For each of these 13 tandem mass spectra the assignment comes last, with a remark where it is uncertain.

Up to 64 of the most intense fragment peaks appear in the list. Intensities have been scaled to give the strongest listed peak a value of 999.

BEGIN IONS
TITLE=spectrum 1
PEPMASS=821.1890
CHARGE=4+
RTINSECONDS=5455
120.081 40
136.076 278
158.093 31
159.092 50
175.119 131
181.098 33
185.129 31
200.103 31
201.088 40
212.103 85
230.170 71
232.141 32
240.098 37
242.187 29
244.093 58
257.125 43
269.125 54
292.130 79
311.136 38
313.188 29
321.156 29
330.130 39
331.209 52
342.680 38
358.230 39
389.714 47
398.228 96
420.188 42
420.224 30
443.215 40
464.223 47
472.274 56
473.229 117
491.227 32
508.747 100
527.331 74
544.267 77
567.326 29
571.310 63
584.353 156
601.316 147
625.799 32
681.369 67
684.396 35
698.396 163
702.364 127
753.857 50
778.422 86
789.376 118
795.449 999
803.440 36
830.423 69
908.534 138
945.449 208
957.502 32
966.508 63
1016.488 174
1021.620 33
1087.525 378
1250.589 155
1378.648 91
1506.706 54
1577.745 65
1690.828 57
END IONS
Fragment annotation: 795.45 -> y8, 136.08 -> imm Y, 698.40 -> y7, 584.35 -> y6, 908.53 -> y9, 175.12 -> y1, 398.23 -> y8++, 778.42 -> y8-NH3, 212.10 -> internal PN, 292.13 -> internal YQ, 527.33 -> y5, 230.17 -> intact tag, 681.37 -> y7-NH3, 966.51 -> b15++, 244.09 -> internal NE, 269.13 -> internal PNG, 331.21 -> y3, 389.71 -> y8-NH3++, 257.13 -> internal QQ, 420.19 -> internal YQQ, 201.09 -> internal AE, 443.22 -> internal LAEE, 330.13 -> internal AEE, 1021.62 -> y10, 491.23 -> internal AYQQ, 957.50 -> b15-H2O++, 200.10 -> internal QA, 185.13 -> internal AL, 158.09 -> y1-NH3, 567.33 -> y6-NH3, 313.19 -> internal QAL
Call: QNETQDAAYQQALK[+229.1629]LAEEILPNGPVGVR
Conf.: 90%
Elemental formula: C140[13C]4H234N39[15N]O47
Explained intensity: 54%
Protein's organism: Drosophila melanogaster

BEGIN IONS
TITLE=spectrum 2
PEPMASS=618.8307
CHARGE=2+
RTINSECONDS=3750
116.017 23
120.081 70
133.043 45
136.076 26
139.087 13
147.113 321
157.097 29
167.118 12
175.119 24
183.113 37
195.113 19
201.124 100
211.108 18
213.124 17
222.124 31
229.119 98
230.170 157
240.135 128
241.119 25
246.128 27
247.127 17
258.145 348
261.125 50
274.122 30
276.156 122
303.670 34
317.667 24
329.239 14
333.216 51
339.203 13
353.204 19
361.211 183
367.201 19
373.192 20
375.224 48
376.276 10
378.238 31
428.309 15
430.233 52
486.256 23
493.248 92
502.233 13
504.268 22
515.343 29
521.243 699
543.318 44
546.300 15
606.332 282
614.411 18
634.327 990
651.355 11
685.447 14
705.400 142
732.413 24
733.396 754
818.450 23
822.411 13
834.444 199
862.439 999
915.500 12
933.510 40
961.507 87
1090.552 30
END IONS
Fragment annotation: 862.44 -> b5, 634.33 -> b3, 733.40 -> b4, 521.24 -> b2, 606.33 -> a3, 834.44 -> a5, 361.21 -> b1, 230.17 -> intact tag, 705.40 -> a4, 201.12 -> internal SL, 229.12 -> internal VE, 493.25 -> a2, 333.22 -> a1, 133.04 -> imm C(cam), 183.11 -> internal SL-H2O, 274.12 -> internal C[+57.0215]I, 246.13 -> internal C[+57.0215]I-CO, 175.12 -> y1, 373.19 -> internal C[+57.0215]IV, 211.11 -> internal VE-H2O, 502.23 -> internal C[+57.0215]IVE
Call: [+229.1629]-MC[+57.0215]IVESLR
Conf.: 85%
Elemental formula: C49[13C]4H94N13[15N]O15S2
Explained intensity: 72%
Protein's organism: Drosophila melanogaster

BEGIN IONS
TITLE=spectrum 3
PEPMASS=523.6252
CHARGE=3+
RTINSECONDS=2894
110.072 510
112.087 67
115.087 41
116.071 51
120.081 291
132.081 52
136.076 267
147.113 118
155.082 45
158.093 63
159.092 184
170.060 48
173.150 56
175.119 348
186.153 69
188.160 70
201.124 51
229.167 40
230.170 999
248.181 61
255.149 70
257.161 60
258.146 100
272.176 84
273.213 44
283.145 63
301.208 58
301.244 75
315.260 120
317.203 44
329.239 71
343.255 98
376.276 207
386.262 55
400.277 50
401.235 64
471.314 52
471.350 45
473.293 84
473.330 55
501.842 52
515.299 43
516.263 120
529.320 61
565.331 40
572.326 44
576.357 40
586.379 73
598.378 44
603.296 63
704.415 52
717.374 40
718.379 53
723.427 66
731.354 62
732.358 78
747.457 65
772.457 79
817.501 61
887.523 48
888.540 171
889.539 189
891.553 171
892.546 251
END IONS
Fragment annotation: 230.17 -> intact tag, 110.07 -> imm H, 175.12 -> y1, 516.26 -> b3, 732.36 -> b5 iso1, 112.09 -> imm R-NH3, 723.43 -> y6, 401.24 -> b2, 158.09 -> y1-NH3, 603.30 -> b4, 731.35 -> b5
Call: [+229.1629]-GNDSQIAVQHLR as its M+2 isotope
Conf.: 70%

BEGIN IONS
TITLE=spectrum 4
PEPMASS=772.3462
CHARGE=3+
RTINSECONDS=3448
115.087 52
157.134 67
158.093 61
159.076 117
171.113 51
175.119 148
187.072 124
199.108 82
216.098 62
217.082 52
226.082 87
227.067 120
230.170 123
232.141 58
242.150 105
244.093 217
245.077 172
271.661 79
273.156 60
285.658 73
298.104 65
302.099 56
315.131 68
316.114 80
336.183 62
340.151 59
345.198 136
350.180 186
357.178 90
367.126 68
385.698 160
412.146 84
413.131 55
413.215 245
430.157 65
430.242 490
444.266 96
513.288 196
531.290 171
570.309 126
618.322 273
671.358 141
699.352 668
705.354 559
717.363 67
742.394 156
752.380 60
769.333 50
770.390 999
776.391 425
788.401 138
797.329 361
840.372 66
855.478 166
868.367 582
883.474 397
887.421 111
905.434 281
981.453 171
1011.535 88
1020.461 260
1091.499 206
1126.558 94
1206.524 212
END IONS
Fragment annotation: 770.39 -> b6-H3PO4, 699.35 -> b5-H3PO4, 868.37 -> b6, 705.35 -> y7, 430.24 -> y4, 776.39 -> y8, 883.47 -> b7-H3PO4, 797.33 -> b5, 905.43 -> y9, 618.32 -> y6, 1020.46 -> y10, 413.22 -> y4-NH3, 244.09 -> internal QD, 1206.52 -> y12, 1091.50 -> y11, 513.29 -> b3-H3PO4, 245.08 -> internal DE, 981.45 -> b7, 531.29 -> y5, 175.12 -> y1, 345.20 -> b1, 570.31 -> b4-H3PO4, 187.07 -> internal GE, 230.17 -> intact tag, 227.07 -> internal DE-H2O, 159.08 -> internal AS, 887.42 -> y9-H2O, 242.15 -> internal LQ, 444.27 -> b2, 1126.56 -> b9-H3PO4, 357.18 -> internal LQD, 1011.54 -> b8-H3PO4, 199.11 -> internal TP, 316.11 -> internal ADE, 315.13 -> internal QDA, 840.37 -> a6, 430.16 -> internal QDAD, 298.10 -> internal ADE-H2O, 216.10 -> internal QD-CO, 158.09 -> y1-NH3, 232.14 -> y2, 302.10 -> internal DAD, 217.08 -> internal DE-CO, 171.11 -> internal TP-CO, 769.33 -> a5
Call: [+229.1629]-DVS[+79.9663]GEALQDADEASSTPTGR
Conf.: 99%
Elemental formula: C87[13C]4H149N25[15N]O42P
Explained intensity: 83%
Protein's organism: Drosophila melanogaster

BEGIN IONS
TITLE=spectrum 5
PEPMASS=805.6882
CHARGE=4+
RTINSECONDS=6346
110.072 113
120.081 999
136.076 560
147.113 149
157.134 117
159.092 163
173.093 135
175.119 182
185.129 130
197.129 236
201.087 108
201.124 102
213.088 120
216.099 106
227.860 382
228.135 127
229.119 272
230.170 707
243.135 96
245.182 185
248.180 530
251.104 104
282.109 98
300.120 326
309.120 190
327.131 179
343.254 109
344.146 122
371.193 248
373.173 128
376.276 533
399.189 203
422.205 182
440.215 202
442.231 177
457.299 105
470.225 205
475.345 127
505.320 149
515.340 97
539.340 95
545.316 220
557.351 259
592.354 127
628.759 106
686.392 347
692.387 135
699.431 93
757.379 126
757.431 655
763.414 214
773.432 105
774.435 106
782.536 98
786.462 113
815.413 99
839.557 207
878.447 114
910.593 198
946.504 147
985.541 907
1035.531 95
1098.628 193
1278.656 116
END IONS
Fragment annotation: 120.08 -> imm F, 985.54 -> b7, 230.17 -> intact tag, 757.43 -> b5, 376.28 -> y1, 686.39 -> b4, 300.12 -> internal PSD, 557.35 -> b3, 763.41 -> y5, 470.23 -> internal PSDVA, 399.19 -> internal PSDV, 1098.63 -> b8, 505.32 -> y2, 373.17 -> internal SDVA, 592.35 -> y3, 282.11 -> internal PSD-H2O, 1035.53 -> y8, 539.34 -> b3-H2O
Call: [+229.1629]-DLVEALDIIFPSDVAILEASNGNSEK[+229.1629] as its M+2 isotope
Conf.: 85%
Elemental formula: C137[13C]8H235N31[15N]2O48
Explained intensity: 45%
Protein's organism: Drosophila melanogaster

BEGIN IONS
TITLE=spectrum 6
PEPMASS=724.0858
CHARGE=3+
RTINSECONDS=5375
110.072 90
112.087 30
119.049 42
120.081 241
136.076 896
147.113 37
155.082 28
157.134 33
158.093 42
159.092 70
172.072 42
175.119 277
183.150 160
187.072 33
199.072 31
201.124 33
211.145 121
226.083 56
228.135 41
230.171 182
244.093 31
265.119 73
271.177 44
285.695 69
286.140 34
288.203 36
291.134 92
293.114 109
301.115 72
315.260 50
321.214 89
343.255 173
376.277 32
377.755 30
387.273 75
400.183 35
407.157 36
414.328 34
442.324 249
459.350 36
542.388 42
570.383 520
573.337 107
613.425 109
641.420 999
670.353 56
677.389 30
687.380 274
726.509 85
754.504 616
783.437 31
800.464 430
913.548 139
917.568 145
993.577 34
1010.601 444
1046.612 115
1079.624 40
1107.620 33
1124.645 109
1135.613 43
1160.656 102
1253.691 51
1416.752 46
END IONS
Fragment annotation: 641.42 -> b4, 136.08 -> imm Y, 754.50 -> b5, 570.38 -> b3, 1010.60 -> y9, 800.46 -> y7, 175.12 -> y1, 687.38 -> y6, 442.32 -> b2, 230.17 -> intact tag, 343.26 -> b1, 183.15 -> internal PL-CO, 917.57 -> b6, 913.55 -> y8, 211.15 -> internal PL, 1046.61 -> b7, 613.43 -> a4, 293.11 -> internal YE, 1124.65 -> y10, 573.34 -> y5, 1160.66 -> b8, 726.51 -> a5, 387.27 -> y3, 265.12 -> internal YE-CO, 301.12 -> internal NGE, 226.08 -> internal EN-H2O, 670.35 -> y6-NH3, 1253.69 -> y11, 315.26 -> a1, 1416.75 -> y12, 271.18 -> y2-NH3, 542.39 -> a3, 158.09 -> y1-NH3, 172.07 -> internal NG, 228.14 -> internal VQ, 407.16 -> internal YEN, 288.20 -> y2, 400.18 -> internal NGEV, 993.58 -> y9-NH3, 414.33 -> a2, 286.14 -> internal GEV, 187.07 -> internal GE, 1107.62 -> y10-NH3, 783.44 -> y7-NH3, 244.09 -> internal EN, 112.09 -> imm R-NH3
Call: [+229.1629]-LVQAIYENPLLNGEVIR
Conf.: 99%
Elemental formula: C96[13C]4H165N24[15N]O28
Explained intensity: 87%
Protein's organism: Drosophila melanogaster

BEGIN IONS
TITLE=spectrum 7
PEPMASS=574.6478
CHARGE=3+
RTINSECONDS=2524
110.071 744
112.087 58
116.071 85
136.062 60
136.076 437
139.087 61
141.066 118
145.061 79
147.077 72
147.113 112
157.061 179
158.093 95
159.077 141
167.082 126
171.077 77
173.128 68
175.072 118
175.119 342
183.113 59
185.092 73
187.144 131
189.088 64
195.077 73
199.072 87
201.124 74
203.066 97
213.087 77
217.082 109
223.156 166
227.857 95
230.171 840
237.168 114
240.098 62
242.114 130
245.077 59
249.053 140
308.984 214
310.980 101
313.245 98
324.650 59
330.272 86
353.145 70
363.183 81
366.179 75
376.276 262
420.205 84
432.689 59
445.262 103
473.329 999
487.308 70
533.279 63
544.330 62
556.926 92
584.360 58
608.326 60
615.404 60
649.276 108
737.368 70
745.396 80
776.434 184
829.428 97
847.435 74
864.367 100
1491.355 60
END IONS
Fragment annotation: 473.33 -> y2, 230.17 -> intact tag, 376.28 -> y1, 776.43 -> y5, 175.07 -> a2, 237.17 -> y2++, 203.07 -> b2, 829.43 -> b6-H2O, 847.44 -> b6, 544.33 -> internal EK[+229.1629]G, 615.40 -> internal K[+229.1629]GTV, 584.36 -> y3-H2O
Call: SDEK[+229.1629]GTVSSEPK[+229.1629]
Conf.: 70%

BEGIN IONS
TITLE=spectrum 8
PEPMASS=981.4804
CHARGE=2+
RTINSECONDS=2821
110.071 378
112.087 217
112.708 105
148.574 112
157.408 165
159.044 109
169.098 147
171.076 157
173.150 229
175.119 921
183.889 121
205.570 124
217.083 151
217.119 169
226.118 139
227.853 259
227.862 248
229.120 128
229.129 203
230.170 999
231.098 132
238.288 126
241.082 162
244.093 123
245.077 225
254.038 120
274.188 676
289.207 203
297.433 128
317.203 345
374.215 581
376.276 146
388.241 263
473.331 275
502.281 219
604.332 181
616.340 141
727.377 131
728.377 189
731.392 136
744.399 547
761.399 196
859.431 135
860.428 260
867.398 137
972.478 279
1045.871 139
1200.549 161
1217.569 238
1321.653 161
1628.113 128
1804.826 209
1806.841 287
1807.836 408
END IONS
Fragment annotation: 230.17 -> intact tag, 175.12 -> y1, 374.22 -> y4, 744.40 -> y7, 317.20 -> b1, 972.48 -> prec-NH3++, 388.24 -> b2, 860.43 -> b6, 1217.57 -> b9, 502.28 -> b3, 112.09 -> imm R-NH3, 229.13 -> y2-NH3, 289.21 -> a1, 728.38 -> y7-NH3 iso1, 1200.55 -> b9-NH3, 616.34 -> y6, 731.39 -> b5, 859.43 -> y8, 727.38 -> y7-NH3
Call: [+229.1629]-SANTQENQDQLEGAAR as its M+1 isotope
Conf.: 99%
Elemental formula: C75[13C]4H130N25[15N]O32
Explained intensity: 48%
Protein's organism: Drosophila melanogaster

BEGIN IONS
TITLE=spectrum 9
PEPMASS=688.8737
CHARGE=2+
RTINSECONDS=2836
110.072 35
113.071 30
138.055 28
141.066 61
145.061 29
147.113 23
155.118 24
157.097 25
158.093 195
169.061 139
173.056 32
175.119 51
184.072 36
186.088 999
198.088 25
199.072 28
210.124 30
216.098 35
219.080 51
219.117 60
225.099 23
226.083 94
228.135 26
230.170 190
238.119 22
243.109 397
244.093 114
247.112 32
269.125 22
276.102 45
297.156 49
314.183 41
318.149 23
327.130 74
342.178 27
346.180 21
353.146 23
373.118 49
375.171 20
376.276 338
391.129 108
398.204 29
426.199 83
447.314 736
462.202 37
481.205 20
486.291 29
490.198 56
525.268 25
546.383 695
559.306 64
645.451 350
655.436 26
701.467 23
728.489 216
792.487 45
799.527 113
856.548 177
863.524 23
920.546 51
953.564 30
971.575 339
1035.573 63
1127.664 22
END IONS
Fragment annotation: 186.09 -> b2, 447.31 -> y2, 546.38 -> y3, 243.11 -> b3, 645.45 -> y4, 971.58 -> y8-CH4SO, 376.28 -> y1, 728.49 -> y5-CH4SO, 158.09 -> a2, 230.17 -> intact tag, 856.55 -> y7-CH4SO, 169.06 -> b2-NH3, 244.09 -> internal DGA, 799.53 -> y6-CH4SO, 391.13 -> internal DGAM[+15.9949], 226.08 -> b3-NH3, 559.31 -> y9-NH3++, 1035.57 -> y8, 219.12 -> internal M[+15.9949]V-CO, 219.08 -> internal AM[+15.9949], 920.55 -> y7, 276.10 -> internal GAM[+15.9949], 792.49 -> y5, 314.18 -> a4, 173.06 -> internal DG, 247.11 -> internal M[+15.9949]V, 145.06 -> internal DG-CO, 342.18 -> b4, 228.14 -> internal AGV, 157.10 -> internal GV, 318.15 -> internal AM[+15.9949]V, 863.52 -> y6, 225.10 -> b3-H2O, 1127.66 -> y10-CH4SO, 346.18 -> internal M[+15.9949]VV, 375.17 -> internal GAM[+15.9949]V
Call: NAGVDGAM[+15.9949]VVAK[+229.1629]
Conf.: 99%
Elemental formula: C55[13C]4H102N15[15N]O19S
Explained intensity: 86%

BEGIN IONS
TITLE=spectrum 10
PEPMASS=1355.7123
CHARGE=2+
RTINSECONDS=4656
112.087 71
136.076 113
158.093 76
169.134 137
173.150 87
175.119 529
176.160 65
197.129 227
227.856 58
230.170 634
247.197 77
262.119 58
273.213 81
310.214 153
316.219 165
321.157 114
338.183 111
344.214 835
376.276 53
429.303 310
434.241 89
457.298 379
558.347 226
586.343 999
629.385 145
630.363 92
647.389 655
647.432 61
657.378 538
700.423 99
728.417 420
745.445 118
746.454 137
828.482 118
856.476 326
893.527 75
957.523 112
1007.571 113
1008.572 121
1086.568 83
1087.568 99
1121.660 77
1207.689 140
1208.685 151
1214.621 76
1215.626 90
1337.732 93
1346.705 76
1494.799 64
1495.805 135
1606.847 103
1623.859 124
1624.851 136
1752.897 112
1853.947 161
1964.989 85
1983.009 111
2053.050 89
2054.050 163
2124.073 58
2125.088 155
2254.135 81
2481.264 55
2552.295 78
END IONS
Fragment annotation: 586.34 -> b3, 344.21 -> b1, 647.39 -> y5, 230.17 -> intact tag, 657.38 -> b4, 175.12 -> y1, 728.42 -> b5, 457.30 -> b2, 856.48 -> b6, 429.30 -> a2, 197.13 -> internal VP, 558.35 -> a3, 316.22 -> a1, 310.21 -> internal PVI, 1208.69 -> y10 iso1, 629.39 -> a4, 1207.69 -> y10, 746.45 -> y6, 169.13 -> internal VP-CO, 1495.81 -> y13 iso1, 1008.57 -> y8 iso1, 828.48 -> a6, 321.16 -> y2-NH3, 136.08 -> imm Y, 1007.57 -> y8, 957.52 -> b7, 338.18 -> y2, 1087.57 -> b8 iso1, 700.42 -> a5, 630.36 -> y5-NH3, 1215.63 -> b9 iso1, 434.24 -> y3-NH3, 1086.57 -> b8, 158.09 -> y1-NH3, 1214.62 -> b9, 893.53 -> y7, 112.09 -> imm R-NH3, 1494.80 -> y13, 262.12 -> internal NF
Call: [+229.1629]-NLEAAQTEQGTESINFVPVIYR as its M+2 isotope
Conf.: 50%
Competing matches: [+229.1629]-NLEAAQTEQ[+0.9840]GTESINFVPVIYR as its M+1 isotope - 45%; [+229.1629]-NLEAAQTEQGTESIN[+0.9840]FVPVIYR as its M+1 isotope - 5%
The 1 Da shift has two readings: isotope or deamidation.
Protein's organism: Drosophila melanogaster

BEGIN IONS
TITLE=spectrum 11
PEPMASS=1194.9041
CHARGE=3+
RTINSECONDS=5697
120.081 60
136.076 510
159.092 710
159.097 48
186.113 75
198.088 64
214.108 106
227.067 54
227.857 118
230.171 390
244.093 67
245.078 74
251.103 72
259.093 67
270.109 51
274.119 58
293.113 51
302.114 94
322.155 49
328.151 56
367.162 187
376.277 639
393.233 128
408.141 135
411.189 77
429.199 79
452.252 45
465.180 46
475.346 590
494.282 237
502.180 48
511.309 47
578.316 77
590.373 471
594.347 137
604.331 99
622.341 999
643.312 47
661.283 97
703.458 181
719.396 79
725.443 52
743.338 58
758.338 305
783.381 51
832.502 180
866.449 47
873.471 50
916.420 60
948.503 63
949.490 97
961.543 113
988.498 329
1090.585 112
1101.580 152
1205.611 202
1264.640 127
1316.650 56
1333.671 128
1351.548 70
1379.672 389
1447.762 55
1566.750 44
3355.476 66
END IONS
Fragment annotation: 622.34 -> b3, 159.09 -> imm W, 376.28 -> y1, 475.35 -> y2, 136.08 -> imm Y, 590.37 -> y3, 230.17 -> intact tag, 1379.67 -> b10, 988.50 -> b7, 494.28 -> b2, 1205.61 -> y8, 367.16 -> internal PPGD, 703.46 -> y4, 832.50 -> y5, 1101.58 -> b8, 594.35 -> a3, 408.14 -> internal YED, 393.23 -> b1, 1333.67 -> y9, 1264.64 -> b9, 961.54 -> y6, 1090.59 -> y7, 604.33 -> b3-H2O, 661.28 -> internal PGDLYD, 302.11 -> internal DW, 719.40 -> b4, 245.08 -> internal ED, 259.09 -> internal EE, 244.09 -> internal QD, 274.12 -> internal DW-CO, 1316.65 -> y9-NH3, 227.07 -> internal ED-H2O, 293.11 -> internal YE, 270.11 -> internal PGD, 873.47 -> b6, 502.18 -> internal QDEE, 643.31 -> internal PPGDLY, 465.18 -> internal YDW
Call: [+229.1629]-YTQPPGDLYDWYEDYLQDEEEIDVK[+229.1629] as its M+1 isotope
Conf.: 99%
Elemental formula: C158[13C]8H235N31[15N]2O55
Explained intensity: 81%

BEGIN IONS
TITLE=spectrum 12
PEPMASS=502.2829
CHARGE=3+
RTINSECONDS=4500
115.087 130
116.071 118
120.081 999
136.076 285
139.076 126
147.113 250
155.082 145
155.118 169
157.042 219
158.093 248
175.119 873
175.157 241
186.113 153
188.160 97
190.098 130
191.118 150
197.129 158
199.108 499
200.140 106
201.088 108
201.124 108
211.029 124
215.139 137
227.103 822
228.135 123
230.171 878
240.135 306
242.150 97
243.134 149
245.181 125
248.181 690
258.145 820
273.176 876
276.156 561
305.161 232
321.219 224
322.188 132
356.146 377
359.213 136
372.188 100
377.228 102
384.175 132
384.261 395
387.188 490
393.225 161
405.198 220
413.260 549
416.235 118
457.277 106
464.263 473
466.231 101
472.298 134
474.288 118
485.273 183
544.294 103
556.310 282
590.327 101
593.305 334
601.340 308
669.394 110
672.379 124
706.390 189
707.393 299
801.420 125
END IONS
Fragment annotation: 230.17 -> intact tag, 175.12 -> y1, 601.34 -> b3, 158.09 -> y1-NH3, 359.21 -> b1, 472.30 -> b2, 801.42 -> b5, 672.38 -> b4, 590.33 -> y5
Call: [+229.1629]-ELEAEINSLTR as its M+1 isotope
Conf.: 65%

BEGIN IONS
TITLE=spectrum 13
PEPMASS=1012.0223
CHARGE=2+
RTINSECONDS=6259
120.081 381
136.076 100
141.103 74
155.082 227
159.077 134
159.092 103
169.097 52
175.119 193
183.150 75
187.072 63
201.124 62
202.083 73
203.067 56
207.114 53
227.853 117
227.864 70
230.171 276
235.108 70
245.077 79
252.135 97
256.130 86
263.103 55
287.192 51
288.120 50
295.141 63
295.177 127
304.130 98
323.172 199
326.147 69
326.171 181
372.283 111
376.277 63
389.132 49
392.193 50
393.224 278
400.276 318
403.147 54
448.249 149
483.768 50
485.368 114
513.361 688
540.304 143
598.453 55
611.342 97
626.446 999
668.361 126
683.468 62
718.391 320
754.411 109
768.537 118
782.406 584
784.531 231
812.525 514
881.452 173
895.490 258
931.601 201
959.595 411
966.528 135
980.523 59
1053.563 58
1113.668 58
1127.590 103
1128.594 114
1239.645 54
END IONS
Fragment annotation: 626.45 -> b4, 513.36 -> b3, 812.53 -> b5, 959.60 -> b6, 120.08 -> imm F, 400.28 -> b2, 230.17 -> intact tag, 784.53 -> a5, 931.60 -> a6, 323.17 -> internal PGPA, 485.37 -> a3, 372.28 -> a2, 159.09 -> imm W, 252.14 -> internal PGP, 256.13 -> internal PAS, 1113.67 -> b8, 203.07 -> y2-H2O, 598.45 -> a4, 403.15 -> internal TGED, 287.19 -> b1, 288.12 -> internal TGE, 389.13 -> y4-H2O
Call: [+229.1629]-GLLLWFPGPASFTGEDS
Conf.: 80%

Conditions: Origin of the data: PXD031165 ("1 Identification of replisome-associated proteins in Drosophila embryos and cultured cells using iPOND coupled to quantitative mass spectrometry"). Derived from Drosophila melanogaster. The sample: extract: iPOND streptavidin pull-down of EdU-labelled nascent chromatin; multiplexed conditions: EdU pulse and thymidine chase replicates. The proteins underwent trypsin digestion. Fragmentation by HCD.